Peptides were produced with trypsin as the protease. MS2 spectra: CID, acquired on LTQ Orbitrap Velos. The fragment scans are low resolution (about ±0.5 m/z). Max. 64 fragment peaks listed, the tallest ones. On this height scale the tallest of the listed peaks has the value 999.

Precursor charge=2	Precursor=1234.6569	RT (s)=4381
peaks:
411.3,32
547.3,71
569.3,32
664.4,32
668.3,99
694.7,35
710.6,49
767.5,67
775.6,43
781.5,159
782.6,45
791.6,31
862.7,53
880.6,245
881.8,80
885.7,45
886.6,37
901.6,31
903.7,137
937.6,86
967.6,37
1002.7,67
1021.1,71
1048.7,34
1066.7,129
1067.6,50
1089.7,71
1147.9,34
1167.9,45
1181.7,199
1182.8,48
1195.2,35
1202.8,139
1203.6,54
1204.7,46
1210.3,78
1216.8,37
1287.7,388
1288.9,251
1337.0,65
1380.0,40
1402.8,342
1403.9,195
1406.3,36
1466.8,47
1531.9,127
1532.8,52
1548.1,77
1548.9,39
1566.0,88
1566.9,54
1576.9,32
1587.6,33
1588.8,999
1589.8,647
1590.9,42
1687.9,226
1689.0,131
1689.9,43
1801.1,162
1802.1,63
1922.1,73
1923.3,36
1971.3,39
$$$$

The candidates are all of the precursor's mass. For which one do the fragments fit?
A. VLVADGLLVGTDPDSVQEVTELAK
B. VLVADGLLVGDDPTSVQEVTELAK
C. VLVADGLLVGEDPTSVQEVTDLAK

C fits best. The counts of b and y ions that match are 9 for A, 11 for B and 22 for C.

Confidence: secure
Interpreted peaks: 1588.8 (y15), 1589.8 (y15 M+1), 1287.7 (y12), 1402.8 (y13), 1288.9 (y12 M+1), 880.6 (b9), 1687.9 (y16), 1181.7 (b12), 1403.9 (y13 M+1), 1801.1 (y17), 781.5 (b8), 903.7 (y8), 1689.0 (y16 M+1), 1066.7 (b11), 1531.9 (y14), 668.3 (b7), 1566.0 (b16), 937.6 (b10), 881.8 (b9 M+1), 1922.1 (b19), 547.3 (y5), 1089.7 (y10), 1002.7 (y9), 1802.1 (y17 M+1), 1566.9 (b16 M+1), 862.7 (b9-H2O), 1532.8 (y14 M+1), 1067.6 (b11 M+1), 1182.8 (b12 M+1), 1466.8 (b15), 782.6 (b8 M+1), 775.6 (y7), 1380.0 (b14), 1048.7 (b11-H2O)